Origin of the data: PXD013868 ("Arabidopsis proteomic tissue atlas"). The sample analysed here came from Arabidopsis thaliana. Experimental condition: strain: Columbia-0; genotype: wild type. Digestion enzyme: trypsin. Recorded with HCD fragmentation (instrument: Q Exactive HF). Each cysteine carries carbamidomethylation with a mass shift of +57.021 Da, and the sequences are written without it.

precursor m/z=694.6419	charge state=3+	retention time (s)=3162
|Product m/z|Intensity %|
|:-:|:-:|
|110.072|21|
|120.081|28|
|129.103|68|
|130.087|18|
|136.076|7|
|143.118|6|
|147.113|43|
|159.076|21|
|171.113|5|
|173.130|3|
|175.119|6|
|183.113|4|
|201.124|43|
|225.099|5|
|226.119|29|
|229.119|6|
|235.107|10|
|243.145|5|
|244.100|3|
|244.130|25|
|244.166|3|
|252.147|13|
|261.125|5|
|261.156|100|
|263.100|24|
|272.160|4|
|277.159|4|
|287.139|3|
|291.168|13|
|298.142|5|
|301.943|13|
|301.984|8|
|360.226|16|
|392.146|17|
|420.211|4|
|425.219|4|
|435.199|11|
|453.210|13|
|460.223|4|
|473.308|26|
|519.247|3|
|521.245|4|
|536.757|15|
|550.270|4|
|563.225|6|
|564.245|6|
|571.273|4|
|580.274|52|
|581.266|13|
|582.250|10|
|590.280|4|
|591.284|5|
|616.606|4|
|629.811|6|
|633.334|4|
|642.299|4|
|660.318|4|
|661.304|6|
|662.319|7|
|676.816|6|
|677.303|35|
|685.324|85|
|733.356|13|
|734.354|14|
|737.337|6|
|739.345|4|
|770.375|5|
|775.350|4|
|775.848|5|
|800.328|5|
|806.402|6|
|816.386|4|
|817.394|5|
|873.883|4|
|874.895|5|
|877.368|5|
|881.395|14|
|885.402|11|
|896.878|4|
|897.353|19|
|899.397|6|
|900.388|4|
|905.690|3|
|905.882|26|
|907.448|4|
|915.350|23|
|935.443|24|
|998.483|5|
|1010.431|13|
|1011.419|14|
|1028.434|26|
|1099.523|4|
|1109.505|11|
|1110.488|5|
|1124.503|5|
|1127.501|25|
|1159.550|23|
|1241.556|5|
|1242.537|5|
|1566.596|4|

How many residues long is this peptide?
20 residues long.

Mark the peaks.
m/z 147.113: y1
m/z 291.168: y3
m/z 420.211: y4
m/z 770.375: y7
m/z 885.402: y8
m/z 998.483: y9
m/z 1099.523: y10
m/z 550.270: y10++
m/z 660.318: y12++
m/z 775.350: y14++
m/z 877.368: y16++
m/z 905.882: y17++
m/z 159.076: b2
m/z 272.160: b3
m/z 129.103: y1-H2O
m/z 130.087: y1-NH3
m/z 873.883: y17-CH4SO++
m/z 896.878: y17-H2O++
m/z 897.353: y17-NH3++
m/z 244.166: a3
m/z 110.072: H immonium
m/z 136.076: Y immonium
m/z 775.848: y14++ isotope

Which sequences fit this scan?
TGLGGM(ox)DN(deam)GYTIDHNVESGK
Confidence in the match: 0.95

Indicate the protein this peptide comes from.
Serine/threonine-protein phosphatase 7 (PP7, Q9FN02), residues 313 to 332.

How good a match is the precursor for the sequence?
theoretical_mz=694.6409; error=+1.5 ppm.

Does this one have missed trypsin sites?
No missed cleavages.